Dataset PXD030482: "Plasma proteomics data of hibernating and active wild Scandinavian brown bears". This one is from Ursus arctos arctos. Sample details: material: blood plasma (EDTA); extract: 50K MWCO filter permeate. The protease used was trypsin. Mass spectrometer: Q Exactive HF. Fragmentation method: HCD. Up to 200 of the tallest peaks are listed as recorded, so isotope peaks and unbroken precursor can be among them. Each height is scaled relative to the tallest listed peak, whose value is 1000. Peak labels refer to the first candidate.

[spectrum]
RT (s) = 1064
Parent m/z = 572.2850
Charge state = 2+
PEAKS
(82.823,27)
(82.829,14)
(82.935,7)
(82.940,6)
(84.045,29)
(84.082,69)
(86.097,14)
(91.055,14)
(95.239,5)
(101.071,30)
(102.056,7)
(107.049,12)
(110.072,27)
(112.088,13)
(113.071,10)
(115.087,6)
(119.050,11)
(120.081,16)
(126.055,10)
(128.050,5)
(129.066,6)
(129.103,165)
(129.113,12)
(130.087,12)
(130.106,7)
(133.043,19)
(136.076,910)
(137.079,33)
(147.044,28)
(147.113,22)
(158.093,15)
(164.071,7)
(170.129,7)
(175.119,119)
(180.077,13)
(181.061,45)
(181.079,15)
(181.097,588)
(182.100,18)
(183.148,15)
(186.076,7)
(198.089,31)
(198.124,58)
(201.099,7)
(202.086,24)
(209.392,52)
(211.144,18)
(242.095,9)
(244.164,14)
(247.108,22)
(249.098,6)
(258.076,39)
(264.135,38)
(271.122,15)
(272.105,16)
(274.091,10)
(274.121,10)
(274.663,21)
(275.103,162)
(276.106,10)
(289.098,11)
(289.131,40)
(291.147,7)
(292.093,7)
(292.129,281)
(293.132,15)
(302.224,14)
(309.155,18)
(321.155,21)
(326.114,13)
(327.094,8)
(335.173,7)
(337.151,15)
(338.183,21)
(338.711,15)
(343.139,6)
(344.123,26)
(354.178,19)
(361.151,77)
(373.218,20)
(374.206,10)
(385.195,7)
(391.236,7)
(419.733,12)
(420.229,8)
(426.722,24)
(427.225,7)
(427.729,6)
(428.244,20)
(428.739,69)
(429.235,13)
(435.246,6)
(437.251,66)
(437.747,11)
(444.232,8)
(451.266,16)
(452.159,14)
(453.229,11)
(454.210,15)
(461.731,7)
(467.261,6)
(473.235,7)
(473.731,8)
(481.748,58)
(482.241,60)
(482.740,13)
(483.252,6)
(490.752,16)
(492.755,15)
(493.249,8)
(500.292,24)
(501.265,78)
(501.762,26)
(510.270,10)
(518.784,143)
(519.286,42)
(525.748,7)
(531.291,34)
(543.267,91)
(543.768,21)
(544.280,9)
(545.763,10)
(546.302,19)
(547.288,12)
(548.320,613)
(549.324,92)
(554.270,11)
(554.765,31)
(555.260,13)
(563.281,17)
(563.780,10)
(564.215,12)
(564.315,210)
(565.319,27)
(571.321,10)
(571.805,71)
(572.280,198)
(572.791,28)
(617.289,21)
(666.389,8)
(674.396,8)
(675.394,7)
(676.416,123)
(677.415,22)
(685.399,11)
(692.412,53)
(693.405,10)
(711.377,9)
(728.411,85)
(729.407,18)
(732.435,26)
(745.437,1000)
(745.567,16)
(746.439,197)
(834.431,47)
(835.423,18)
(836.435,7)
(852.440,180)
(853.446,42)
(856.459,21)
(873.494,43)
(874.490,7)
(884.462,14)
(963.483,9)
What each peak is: 175.119 [y1]; 338.183 [y2]; 451.266 [y3]; 564.315 [y4]; 692.412 [y5]; 852.440 [y6]; 426.722 [y6++]; 490.752 [y7++]; 292.129 [b2]; 452.159 [b3]; 158.093 [y1-NH3]; 321.155 [y2-NH3]; 546.302 [y4-H2O]; 547.288 [y4-NH3]; 482.241 [y7-NH3++]; 274.121 [b2-H2O]; 275.103 [b2-NH3]; 264.135 [a2]; 563.281 [precursor-H2O++]; 84.045 [Imm-Q-NH3]; 84.082 [Imm-K-NH3]; 86.097 [Imm-L/I]; 101.071 [Imm-Q]; 112.088 [Imm-R-NH3]; 129.113 [Imm-R]; 133.043 [Imm-C(cam)]; 136.076 [Imm-Y]; 137.079 [Imm-Y isotope]; 276.106 [b2-NH3 isotope]; 293.132 [b2 isotope]; 427.225 [y6++ isotope]; 427.729 [y6++ 2nd isotope]; 482.740 [y7-NH3++ isotope]; 563.780 [precursor-H2O++ isotope]; 565.319 [y4 isotope]; 853.446 [y6 isotope]
Rank 1: YQC(cam)KP(ox)LYR - 75%
Precursor neutral mass: 1142.555 Da